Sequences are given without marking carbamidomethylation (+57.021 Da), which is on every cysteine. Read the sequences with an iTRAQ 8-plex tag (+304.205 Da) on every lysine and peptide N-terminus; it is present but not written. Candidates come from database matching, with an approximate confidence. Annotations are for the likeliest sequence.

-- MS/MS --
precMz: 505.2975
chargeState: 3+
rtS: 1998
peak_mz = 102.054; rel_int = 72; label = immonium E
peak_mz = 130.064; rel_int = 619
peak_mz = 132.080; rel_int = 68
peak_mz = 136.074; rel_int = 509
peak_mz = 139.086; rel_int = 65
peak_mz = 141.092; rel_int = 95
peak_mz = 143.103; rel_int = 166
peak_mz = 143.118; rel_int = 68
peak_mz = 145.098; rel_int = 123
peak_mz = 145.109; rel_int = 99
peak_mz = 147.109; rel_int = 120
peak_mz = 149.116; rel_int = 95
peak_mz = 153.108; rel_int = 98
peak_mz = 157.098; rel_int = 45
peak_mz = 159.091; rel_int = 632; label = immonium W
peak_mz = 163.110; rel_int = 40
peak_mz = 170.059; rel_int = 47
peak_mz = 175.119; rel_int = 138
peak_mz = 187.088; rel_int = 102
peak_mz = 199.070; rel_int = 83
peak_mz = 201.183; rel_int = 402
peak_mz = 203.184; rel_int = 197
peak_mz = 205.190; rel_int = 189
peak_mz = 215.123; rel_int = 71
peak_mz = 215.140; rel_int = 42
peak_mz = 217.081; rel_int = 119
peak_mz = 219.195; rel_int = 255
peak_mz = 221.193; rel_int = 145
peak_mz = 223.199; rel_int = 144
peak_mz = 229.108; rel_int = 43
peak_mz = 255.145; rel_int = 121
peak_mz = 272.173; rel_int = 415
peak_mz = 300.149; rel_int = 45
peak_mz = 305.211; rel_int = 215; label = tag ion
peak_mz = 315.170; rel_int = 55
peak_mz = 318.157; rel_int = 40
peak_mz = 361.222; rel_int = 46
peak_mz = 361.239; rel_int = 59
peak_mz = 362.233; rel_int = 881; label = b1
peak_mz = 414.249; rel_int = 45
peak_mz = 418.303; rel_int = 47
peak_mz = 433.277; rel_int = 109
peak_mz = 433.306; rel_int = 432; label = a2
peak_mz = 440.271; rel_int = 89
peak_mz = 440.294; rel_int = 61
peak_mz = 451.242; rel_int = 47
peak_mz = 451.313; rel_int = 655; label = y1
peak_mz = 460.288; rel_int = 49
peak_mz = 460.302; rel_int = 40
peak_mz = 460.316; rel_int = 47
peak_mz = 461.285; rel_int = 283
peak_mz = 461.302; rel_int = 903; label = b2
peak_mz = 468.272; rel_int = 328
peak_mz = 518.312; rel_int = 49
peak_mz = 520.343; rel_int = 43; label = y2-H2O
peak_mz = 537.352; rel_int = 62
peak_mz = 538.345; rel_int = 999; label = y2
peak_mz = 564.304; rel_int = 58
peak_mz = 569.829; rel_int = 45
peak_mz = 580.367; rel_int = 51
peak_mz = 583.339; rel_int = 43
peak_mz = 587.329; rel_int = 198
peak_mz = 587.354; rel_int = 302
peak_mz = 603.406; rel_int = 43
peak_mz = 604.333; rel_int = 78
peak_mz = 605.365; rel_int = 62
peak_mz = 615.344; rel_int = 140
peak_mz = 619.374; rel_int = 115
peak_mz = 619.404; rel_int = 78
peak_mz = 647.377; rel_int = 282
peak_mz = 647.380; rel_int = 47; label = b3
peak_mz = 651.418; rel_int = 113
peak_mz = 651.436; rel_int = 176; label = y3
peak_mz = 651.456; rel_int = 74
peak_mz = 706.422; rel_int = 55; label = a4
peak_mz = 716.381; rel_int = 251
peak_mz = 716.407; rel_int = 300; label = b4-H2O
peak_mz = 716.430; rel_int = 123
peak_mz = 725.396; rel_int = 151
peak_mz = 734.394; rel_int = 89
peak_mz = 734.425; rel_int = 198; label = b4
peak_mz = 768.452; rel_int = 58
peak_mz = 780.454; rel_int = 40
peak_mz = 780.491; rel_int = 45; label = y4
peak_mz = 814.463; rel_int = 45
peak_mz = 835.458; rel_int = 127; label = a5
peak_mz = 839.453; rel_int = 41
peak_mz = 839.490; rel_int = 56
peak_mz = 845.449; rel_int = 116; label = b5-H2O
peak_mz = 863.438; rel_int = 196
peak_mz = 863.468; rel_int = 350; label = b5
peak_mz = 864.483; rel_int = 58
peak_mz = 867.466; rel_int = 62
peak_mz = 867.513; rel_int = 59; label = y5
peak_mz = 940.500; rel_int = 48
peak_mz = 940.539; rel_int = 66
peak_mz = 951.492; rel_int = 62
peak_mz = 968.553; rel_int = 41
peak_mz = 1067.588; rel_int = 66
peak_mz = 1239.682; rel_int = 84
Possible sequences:
1) GVWSELSK [high]
PTMs: only the fixed ones | Chemical formula: C55[13C]14H112N16[15N]2O19 | Calculated mass: 1512.8762 Da | Error: -3.6 ppm | Matched intensity: 40% | From protein: AAA+ ATPase domain-containing protein (DYNC1H1, A0ABI7XU61) | Residues: 1331-1338 | Taxon: Felis catus | Neutral mass: 1512.871 Da

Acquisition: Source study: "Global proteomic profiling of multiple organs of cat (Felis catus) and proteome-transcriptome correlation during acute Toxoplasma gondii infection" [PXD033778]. In terms of species, the sample is from Felis catus. Digestion enzyme: trypsin. Analysis was carried out on TripleTOF 5600.